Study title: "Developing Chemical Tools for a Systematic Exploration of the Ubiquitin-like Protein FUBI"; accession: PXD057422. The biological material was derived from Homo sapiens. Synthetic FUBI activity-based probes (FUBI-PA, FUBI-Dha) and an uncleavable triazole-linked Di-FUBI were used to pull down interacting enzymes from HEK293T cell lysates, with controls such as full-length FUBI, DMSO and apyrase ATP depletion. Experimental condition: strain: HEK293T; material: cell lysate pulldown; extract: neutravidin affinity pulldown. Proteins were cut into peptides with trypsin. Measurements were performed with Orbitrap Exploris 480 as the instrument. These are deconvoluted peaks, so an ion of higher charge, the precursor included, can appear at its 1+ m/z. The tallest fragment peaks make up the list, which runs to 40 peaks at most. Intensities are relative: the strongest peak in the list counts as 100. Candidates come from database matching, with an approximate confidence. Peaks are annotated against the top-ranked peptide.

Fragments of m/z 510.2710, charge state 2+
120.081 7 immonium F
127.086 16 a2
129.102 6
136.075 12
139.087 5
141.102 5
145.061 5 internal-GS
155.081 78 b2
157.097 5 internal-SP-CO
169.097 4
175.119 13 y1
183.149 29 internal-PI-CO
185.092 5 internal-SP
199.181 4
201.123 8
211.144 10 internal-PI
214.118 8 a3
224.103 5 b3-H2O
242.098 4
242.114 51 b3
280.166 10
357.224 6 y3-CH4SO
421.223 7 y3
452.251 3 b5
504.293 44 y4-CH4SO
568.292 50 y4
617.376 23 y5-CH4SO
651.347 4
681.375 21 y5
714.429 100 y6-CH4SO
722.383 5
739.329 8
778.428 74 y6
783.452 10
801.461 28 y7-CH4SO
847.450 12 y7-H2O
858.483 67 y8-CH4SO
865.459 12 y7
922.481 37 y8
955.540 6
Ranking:
1) PGSPIFVM[Oxidation]R (0.99)
Molecular formula: C46H74N12O12S
Monoisotopic mass: 1018.5270 Da
Precursor error: +0.5 ppm
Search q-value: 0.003
Source protein: Acetyl-CoA carboxylase 1 (ACACA, Q13085)
Location: 342-350
Organism: Homo sapiens
Observed mass: 1018.527 Da
Termini: one end was not made by the enzyme